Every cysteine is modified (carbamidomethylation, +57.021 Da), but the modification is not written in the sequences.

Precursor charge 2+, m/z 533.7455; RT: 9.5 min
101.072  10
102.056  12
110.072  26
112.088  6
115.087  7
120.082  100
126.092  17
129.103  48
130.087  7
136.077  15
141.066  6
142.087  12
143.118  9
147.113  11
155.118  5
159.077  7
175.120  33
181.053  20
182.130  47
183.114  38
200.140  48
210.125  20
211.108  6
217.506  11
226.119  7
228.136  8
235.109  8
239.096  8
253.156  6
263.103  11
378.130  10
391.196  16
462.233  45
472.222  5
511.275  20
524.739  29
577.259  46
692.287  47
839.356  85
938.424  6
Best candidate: QVFDDASER, 99%
Precursor mass error: +3.5 ppm
Share of listed intensity explained: 64%
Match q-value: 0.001
Measured neutral mass: 1065.476 Da
Order not shown by the fragments: S7-E8
Marked peaks:
- y1, 175.120
- y3, 391.196
- y4, 462.233
- y5, 577.259
- y6, 692.287
- y7, 839.356
- y8, 938.424
- b2, 228.136
- b2-18, 210.125
- b2-17, 211.108
- b4-18, 472.222
- a1, 101.072
- a2, 200.140
- precursor-18^2+, 524.739
- AS-18 internal, 141.066
- AS internal, 159.077
- FD-28 internal, 235.109
- FD internal, 263.103
- FDD internal, 378.130
- immonium E, 102.056
- immonium R-17, 112.088
- immonium F, 120.082

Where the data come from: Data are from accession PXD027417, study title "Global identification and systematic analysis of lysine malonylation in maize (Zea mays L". Sampled organism(s): Zea mays. Recorded for this sample: strain: Qingnong-11; material: young leaves; time: four-leaf stage; setting: greenhouse, 25 °C; extract: anti-malonyllysine antibody enrichment of tryptic peptides. The enzyme used for digestion was trypsin. Fragmentation by HCD; spectra measured on Q Exactive Plus.